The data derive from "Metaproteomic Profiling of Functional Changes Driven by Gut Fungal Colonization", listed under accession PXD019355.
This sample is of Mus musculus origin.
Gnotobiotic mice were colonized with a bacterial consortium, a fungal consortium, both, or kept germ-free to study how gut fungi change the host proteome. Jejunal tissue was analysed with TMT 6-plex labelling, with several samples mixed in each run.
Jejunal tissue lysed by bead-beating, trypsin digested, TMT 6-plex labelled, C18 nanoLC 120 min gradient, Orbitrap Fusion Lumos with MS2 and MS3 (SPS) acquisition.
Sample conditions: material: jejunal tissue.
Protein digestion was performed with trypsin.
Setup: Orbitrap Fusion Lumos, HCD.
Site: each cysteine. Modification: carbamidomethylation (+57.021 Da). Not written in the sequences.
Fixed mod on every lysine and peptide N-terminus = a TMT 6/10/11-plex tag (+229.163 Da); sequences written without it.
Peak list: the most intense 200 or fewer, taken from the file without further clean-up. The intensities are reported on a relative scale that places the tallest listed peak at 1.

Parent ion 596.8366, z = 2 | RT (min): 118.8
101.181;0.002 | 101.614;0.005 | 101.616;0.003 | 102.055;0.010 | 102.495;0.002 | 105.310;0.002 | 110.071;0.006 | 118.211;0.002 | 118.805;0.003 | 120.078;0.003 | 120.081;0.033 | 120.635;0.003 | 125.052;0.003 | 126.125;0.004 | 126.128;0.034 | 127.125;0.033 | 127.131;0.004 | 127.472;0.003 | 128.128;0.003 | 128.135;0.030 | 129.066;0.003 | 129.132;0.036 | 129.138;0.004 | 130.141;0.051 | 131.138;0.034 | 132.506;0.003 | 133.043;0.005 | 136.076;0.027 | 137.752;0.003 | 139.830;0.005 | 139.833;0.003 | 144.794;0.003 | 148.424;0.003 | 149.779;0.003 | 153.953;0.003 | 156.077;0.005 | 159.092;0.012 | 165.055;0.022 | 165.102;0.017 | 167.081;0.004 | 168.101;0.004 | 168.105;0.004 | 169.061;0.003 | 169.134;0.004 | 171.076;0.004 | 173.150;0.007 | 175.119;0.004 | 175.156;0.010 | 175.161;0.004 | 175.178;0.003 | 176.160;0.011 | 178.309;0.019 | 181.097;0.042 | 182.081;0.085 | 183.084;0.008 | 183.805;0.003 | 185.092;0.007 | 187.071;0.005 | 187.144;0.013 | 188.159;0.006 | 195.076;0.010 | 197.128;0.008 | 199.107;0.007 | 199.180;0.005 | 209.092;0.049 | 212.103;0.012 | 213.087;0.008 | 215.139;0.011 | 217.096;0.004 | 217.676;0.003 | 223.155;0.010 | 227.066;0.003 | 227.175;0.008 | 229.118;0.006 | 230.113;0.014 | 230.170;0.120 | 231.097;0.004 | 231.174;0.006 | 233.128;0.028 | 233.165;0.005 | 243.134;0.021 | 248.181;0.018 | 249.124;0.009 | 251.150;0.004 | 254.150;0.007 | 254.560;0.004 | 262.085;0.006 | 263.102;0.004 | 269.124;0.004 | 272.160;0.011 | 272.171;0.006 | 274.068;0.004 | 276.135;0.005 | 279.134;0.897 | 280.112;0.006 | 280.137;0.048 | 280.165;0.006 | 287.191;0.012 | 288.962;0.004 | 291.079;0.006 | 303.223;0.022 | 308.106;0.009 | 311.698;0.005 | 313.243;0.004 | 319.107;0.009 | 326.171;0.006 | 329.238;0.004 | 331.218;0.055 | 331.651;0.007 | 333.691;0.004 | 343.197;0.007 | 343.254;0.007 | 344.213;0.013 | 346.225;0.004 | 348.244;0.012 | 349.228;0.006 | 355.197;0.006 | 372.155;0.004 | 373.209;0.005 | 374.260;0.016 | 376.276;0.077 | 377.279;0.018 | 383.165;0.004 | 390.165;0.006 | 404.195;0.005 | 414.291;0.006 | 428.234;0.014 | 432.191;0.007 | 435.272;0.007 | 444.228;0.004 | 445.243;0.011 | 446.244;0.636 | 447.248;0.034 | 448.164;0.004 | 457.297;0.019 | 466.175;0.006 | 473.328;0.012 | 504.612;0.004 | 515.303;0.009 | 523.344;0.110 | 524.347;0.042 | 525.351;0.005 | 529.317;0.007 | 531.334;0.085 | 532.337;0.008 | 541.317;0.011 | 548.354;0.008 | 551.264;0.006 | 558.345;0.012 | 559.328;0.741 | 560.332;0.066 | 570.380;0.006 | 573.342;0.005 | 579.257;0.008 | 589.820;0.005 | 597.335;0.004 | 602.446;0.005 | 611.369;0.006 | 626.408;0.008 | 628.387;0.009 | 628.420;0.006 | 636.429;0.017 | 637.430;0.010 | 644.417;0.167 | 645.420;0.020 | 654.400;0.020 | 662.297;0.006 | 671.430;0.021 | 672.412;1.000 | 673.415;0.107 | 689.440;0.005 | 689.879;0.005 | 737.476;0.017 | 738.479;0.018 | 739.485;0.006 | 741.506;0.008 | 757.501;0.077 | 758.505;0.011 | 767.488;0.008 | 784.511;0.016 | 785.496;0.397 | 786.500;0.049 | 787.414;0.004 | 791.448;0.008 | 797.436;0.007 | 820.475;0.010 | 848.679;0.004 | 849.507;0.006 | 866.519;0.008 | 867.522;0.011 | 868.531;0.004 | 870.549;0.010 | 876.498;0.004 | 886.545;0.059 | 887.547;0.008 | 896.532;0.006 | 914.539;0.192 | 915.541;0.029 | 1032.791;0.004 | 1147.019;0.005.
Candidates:
1. TDLLLEPY | 0.99
Elemental formula: C53[13C]4H90N9[15N]O17; Theoretical neutral mass: 1191.6590 Da; Explained intensity: 79%; From protein: Myosin-9 (Myh9, Q8VDD5); Location: 290-297; Measured neutral mass: 1191.659 Da; Order not shown by the fragments: none
Peaks accounted for: 672.41 [b4] | 279.13 [y2] | 559.33 [b3] | 446.24 [b2] | 785.50 [b5] | 914.54 [b6] | 644.42 [a4] | 230.17 [tag ion] | 673.42 [b4 M+1] | 182.08 [y1] | 531.33 [a3] | 757.50 [a5] | 560.33 [b3 M+1] | 886.55 [a6] | 331.22 [b1] | 130.14 [tag reporter] | 786.50 [b5 M+1] | 280.14 [y2 M+1] | 129.13 [tag reporter] | 126.13 [tag reporter] | 447.25 [b2 M+1] | 131.14 [tag reporter] | 127.13 [tag reporter] | 128.14 [tag reporter] | 915.54 [b6 M+1] | 136.08 [immonium Y] | 303.22 [a1] | 243.13 [int LE] | 654.40 [b4-18] | 645.42 [a4 M+1] | 428.23 [b2-18] | 541.32 [b3-18] | 215.14 [int LE-28] | 758.51 [a5 M+1] | 102.06 [immonium E] | 532.34 [a3 M+1] | 887.55 [a6 M+1] | 183.08 [y1 M+1] | 227.18 [int LL] | 767.49 [b5-18] | 390.17 [y3-18] | 231.17 [tag ion M+1] | 896.53 [b6-18] | 229.12 [int DL] | 199.18 [int LL-28] | 127.13 [tag reporter] | 129.14 [tag reporter] | 126.13 [tag reporter] | 128.13 [tag reporter]